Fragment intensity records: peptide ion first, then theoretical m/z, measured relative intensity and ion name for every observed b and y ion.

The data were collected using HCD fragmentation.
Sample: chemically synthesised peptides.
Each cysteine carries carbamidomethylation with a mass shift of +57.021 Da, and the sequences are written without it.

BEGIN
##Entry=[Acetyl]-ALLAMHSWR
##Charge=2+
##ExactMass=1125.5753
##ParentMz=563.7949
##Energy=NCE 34
m/z	norm. int.	ion
175.119	270	y1
227.139	689	b2
293.148	110	y4(2+)
340.223	430	b3
358.668	90	y5(2+)
361.198	90	y2
394.187	200	y6(2+)
411.260	230	b4
448.230	200	y3
450.729	260	y7(2+)
507.271	90	y8(2+)
585.289	470	y4
716.330	500	y5
787.367	999	y6
900.451	380	y7
END

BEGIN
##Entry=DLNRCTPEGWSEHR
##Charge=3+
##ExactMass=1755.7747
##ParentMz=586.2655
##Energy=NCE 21
m/z	norm. int.	ion
175.119	107	y1
229.118	125	b2
264.630	71	y4(2+)
312.178	107	y2
357.670	232	y5(2+)
380.674	250	b6(2+)
386.180	553	y6(2+)
441.220	89	y3
493.722	250	b8(2+)
499.228	999	y8(2+)
522.232	232	b9(2+)
528.253	874	y4
615.272	339	b10(2+)
659.293	71	b5
714.332	321	y5
760.341	910	b6
764.839	446	y12(2+)
771.353	696	y6
900.396	214	y7
986.436	214	b8
997.449	464	y8
1043.458	321	b9
END

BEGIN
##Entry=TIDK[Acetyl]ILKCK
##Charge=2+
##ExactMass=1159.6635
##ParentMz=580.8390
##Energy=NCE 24
m/z	norm. int.	ion
147.113	380	y1
215.139	430	b2
307.143	330	y2
330.166	90	b3
416.260	80	y6(2+)
435.238	280	y3
473.773	749	y7(2+)
500.271	220	b4
530.315	80	y8(2+)
548.323	250	y4
613.356	90	b5
661.407	80	y5
726.440	60	b6
831.512	90	y6
946.539	999	y7
1014.565	220	b8
END

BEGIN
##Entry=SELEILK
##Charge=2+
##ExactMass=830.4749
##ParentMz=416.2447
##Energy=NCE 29
m/z	norm. int.	ion
147.113	160	y1
217.082	490	b2
260.197	280	y2
308.207	20	y5(2+)
330.166	40	b3
373.281	180	y3
459.209	40	b4
502.324	200	y4
615.408	999	y5
744.450	120	y6
END

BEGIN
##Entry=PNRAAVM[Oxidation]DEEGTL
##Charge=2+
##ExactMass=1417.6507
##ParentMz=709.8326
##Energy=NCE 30
m/z	norm. int.	ion
132.102	320	y1
212.103	150	b2
233.150	839	y2
290.171	120	y3
368.204	300	b3
378.695	130	b7(2+)
419.214	190	y4
436.208	929	b8(2+)
439.241	210	b4
500.729	829	b9(2+)
510.278	569	b5
565.251	999	b10(2+)
593.761	969	b11(2+)
609.347	999	b6
644.285	679	b12(2+)
756.382	649	b7
871.409	769	b8
1000.452	729	b9
1129.494	769	b10
1186.516	739	b11
1287.563	160	b12
END

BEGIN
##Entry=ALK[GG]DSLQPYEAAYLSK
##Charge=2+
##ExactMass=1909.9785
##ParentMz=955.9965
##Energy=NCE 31
m/z	norm. int.	ion
147.113	50	y1
185.128	20	b2
234.145	200	y2
347.229	150	y3
427.266	470	b3
510.292	210	y4
542.293	110	b4
581.329	140	y5
629.325	70	b5
630.317	30	b10(2+)
652.366	170	y6
665.836	20	b11(2+)
701.354	10	b12(2+)
742.409	160	b6
781.409	100	y7
863.936	80	y14(2+)
870.468	210	b7
920.478	20	y15(2+)
944.472	50	y8
1041.525	999	y9
1130.584	10	b9
1169.584	140	y10
1259.627	10	b10
1282.668	70	y11
1369.700	120	y12
1401.701	20	b12
1484.727	180	y13
1726.865	10	y14
END

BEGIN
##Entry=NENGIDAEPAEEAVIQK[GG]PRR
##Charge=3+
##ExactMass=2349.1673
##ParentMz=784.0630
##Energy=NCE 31
m/z	norm. int.	ion
175.119	50	y1
244.093	190	b2
358.136	20	b3
415.157	120	b4
541.333	30	y8(2+)
605.854	30	y9(2+)
670.411	30	y4
754.421	659	y12(2+)
818.942	220	y13(2+)
854.460	470	y14(2+)
911.974	999	y15(2+)
968.516	170	y16(2+)
997.027	400	y17(2+)
1054.048	340	y18(2+)
END

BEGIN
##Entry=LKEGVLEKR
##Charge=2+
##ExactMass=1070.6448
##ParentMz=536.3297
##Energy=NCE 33
m/z	norm. int.	ion
175.119	250	y1
242.186	170	b2
303.214	170	y2
371.229	100	b3
415.740	30	y7(2+)
432.257	60	y3
479.788	440	y8(2+)
545.341	130	y4
644.409	40	y5
701.430	430	y6
830.473	999	y7
958.568	60	y8
END